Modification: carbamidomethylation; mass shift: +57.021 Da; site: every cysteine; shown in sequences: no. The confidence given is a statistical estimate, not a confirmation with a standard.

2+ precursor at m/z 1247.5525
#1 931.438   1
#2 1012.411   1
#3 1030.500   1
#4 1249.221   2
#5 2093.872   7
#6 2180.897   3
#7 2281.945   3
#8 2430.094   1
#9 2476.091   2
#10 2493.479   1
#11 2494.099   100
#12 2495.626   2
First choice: LVTSPCCIVTSTYGW[Dioxidation]TANM[Oxidation]ER
Posterior probability: 35%
Ion assignments:
  931.438 b8
  1012.411 y8
  1030.500 b9
  2093.872 y17
  2180.897 y18
  2281.945 y19
  2494.099 parent

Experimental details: Species: Mus musculus. The protease used was trypsin. These spectra were measured on timsTOF Pro. Charge deconvolution was applied to those fragments whose charge was readable.